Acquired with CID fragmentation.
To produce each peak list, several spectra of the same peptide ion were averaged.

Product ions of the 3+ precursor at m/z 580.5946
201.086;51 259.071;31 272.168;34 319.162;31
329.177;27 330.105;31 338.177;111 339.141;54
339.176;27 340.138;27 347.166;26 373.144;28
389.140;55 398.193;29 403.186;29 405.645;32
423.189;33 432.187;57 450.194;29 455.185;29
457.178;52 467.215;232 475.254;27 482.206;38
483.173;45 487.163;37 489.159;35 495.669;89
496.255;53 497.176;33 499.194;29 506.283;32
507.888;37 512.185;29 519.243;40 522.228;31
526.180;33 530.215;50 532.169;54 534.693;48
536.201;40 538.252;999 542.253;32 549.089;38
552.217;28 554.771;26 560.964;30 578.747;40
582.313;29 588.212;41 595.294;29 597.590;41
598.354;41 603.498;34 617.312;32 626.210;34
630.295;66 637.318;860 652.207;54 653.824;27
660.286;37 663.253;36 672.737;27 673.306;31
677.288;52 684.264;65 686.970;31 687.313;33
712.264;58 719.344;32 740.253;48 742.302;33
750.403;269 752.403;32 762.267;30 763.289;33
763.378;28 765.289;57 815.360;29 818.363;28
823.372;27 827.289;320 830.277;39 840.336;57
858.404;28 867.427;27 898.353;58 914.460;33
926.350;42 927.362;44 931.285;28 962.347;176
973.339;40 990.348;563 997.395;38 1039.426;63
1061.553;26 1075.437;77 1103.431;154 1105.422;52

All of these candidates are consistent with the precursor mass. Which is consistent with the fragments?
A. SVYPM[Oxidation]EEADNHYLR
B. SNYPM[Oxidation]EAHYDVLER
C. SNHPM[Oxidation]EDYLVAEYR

Select C (SNHPM[Oxidation]EDYLVAEYR).

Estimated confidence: confident
Ions assigned: 201.086 = int AE; 319.162 = y5²⁺; 338.177 = y2; 339.141 = b3; 339.176 = y2+i; 340.138 = b3+i; 450.194 = y3-NH3; 467.215 = y3; 487.163 = b8-NH3²⁺; 489.159 = int PM[Oxidation]ED; 495.669 = b8²⁺; 538.252 = y4; 552.217 = b9²⁺; 637.318 = y5; 684.264 = a6; 712.264 = b6; 750.403 = y6; 763.289 = b7-CH4SO; 827.289 = b7; 926.350 = b8-CH4SO; 927.362 = b8-CH4SO+i; 962.347 = a8; 990.348 = b8; 1039.426 = b9-CH4SO; 1075.437 = a9; 1103.431 = b9